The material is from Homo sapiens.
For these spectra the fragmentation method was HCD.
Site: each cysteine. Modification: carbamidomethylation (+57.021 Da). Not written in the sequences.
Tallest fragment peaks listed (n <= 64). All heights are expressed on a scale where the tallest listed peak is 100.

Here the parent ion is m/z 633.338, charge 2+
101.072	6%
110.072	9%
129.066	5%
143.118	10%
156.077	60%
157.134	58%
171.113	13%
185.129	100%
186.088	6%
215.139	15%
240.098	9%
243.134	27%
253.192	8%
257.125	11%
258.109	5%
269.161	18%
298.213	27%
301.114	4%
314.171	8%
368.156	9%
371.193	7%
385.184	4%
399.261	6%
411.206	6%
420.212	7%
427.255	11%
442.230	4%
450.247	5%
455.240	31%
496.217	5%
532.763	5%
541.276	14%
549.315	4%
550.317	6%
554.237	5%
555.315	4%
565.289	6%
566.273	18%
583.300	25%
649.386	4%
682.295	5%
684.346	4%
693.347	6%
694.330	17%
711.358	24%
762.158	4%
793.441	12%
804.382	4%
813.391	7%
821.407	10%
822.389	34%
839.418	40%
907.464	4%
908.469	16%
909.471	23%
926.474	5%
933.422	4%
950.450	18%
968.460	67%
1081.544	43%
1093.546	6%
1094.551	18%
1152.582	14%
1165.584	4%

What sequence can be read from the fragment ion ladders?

Precursor at m/z 633.338 and 2+, hence neutral mass 1264.661 Da.

The y series is read from the C-terminus and starts from water plus a proton (19.018):
y1 156.077: +137.059 = H
y2 269.161: +113.084 = L/I
y3 455.240: +186.079 = W
y4 583.300: +128.060 = Q
y5 711.358: +128.058 = Q
y6 839.418: +128.060 = Q
y7 968.460: +129.042 = E
y8 1081.544: +113.084 = L/I
y9 1152.582: +71.038 = A
From the last y ion to the intact peptide (MH+): 113.09 = L/I

Reading the b ions from the N-terminus, with a proton (1.007) as the start:
b2 185.129: +184.122 = a gap (could be A + L/I, in either order)
b3 298.213: +113.084 = L/I
b4 427.255: +129.042 = E
b5 555.315: +128.060 = Q

Result: LALEQQQWLH, 1264.656 Da (calculated). The steps do not tell L from I, so the letters chosen there are not shown by the ladders.

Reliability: 0.99
Peak labels: Q immonium at 101.072 | H immonium at 110.072 | y1 at 156.077 | a2 at 157.134 | b2 at 185.129 | int. LE-CO at 215.139 | int. EQ-H2O at 240.098 | int. LE at 243.134 | int. QQ at 257.125 | int. EQ at 258.109 | y2 at 269.161 | b3 at 298.213 | int. ALE at 314.171 | int. LEQ at 371.193 | int. QQQ at 385.184 | a4 at 399.261 | y6^2 at 420.212 | b4 at 427.255 | int. ALEQ at 442.230 | y3 at 455.240 | y8-NH3^2 at 532.763 | y8^2 at 541.276 | b5 at 555.315 | y4-H2O at 565.289 | y4-NH3 at 566.273 | y4 at 583.300 | y5-NH3 at 694.330 | y5 at 711.358 | y6-NH3 at 822.389 | y6 at 839.418 | y7-H2O at 950.450 | y7 at 968.460 | y8 at 1081.544 | y9 at 1152.582